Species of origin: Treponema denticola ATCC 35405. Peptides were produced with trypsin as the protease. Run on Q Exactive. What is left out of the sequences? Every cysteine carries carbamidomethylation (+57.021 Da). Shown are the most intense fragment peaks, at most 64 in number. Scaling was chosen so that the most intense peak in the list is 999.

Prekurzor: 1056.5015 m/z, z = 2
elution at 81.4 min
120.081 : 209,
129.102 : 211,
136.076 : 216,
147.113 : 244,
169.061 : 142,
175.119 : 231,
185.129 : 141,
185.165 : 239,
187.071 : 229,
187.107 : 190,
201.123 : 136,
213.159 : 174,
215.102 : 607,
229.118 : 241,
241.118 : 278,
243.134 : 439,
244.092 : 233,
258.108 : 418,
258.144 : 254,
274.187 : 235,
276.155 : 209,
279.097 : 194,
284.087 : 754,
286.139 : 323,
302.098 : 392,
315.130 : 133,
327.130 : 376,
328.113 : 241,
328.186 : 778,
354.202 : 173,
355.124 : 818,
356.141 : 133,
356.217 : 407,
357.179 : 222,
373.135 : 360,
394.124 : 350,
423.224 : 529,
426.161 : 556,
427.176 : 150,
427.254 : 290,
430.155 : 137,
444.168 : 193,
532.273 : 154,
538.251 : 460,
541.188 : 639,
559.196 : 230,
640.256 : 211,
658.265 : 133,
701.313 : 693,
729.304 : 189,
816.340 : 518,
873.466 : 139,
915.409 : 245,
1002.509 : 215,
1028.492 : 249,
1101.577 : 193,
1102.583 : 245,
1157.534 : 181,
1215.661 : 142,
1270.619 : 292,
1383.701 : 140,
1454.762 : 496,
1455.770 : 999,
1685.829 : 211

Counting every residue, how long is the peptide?
It contains 19 residues.

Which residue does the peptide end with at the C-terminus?
Lysine, K.

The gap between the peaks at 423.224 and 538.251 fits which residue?
Difference 115.027, in line with aspartate (D) (residue mass 115.027).

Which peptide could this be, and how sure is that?
EGDAADVAILELVDYDFEK
Confidence in the match: 99%
Also possible: none found

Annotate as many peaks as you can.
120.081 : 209 imm(F),
129.102 : 211 y_1-H2O,
136.076 : 216 imm(Y),
147.113 : 244 y_1,
169.061 : 142 b_2-H2O,
175.119 : 231 unknown,
185.129 : 141 AI internal,
185.165 : 239 LV-CO internal,
187.071 : 229 b_2,
187.107 : 190 DV-CO internal,
201.123 : 136 unknown,
213.159 : 174 LV internal,
215.102 : 607 DV internal,
229.118 : 241 unknown,
241.118 : 278 unknown,
243.134 : 439 LE internal,
244.092 : 233 GDA internal,
258.108 : 418 DAA internal,
258.144 : 254 y_2-H2O,
274.187 : 235 unknown,
276.155 : 209 y_2,
279.097 : 194 DY internal,
284.087 : 754 b_3-H2O,
286.139 : 323 ADV internal,
302.098 : 392 b_3,
315.130 : 133 GDAA internal,
327.130 : 376 unknown,
328.113 : 241 unknown,
328.186 : 778 LVD internal,
354.202 : 173 unknown,
355.124 : 818 b_4-H2O,
356.141 : 133 unknown,
356.217 : 407 ILE internal,
357.179 : 222 AADV internal,
373.135 : 360 b_4,
394.124 : 350 DYD internal,
423.224 : 529 y_3,
426.161 : 556 b_5-H2O,
427.176 : 150 unknown,
427.254 : 290 AILE internal,
430.155 : 137 unknown,
444.168 : 193 b_5,
532.273 : 154 unknown,
538.251 : 460 y_4,
541.188 : 639 b_6-H2O,
559.196 : 230 b_6,
640.256 : 211 b_7-H2O,
658.265 : 133 b_7,
701.313 : 693 y_5,
729.304 : 189 b_8,
816.340 : 518 y_6,
873.466 : 139 unknown,
915.409 : 245 y_7,
1002.509 : 215 unknown,
1028.492 : 249 y_8,
1101.577 : 193 unknown,
1102.583 : 245 unknown,
1157.534 : 181 y_9,
1215.661 : 142 unknown,
1270.619 : 292 y_10,
1383.701 : 140 y_11,
1454.762 : 496 unknown,
1455.770 : 999 unknown,
1685.829 : 211 unknown

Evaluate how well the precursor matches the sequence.
Against the calculated m/z of 1056.5046, the error is -2.9 ppm.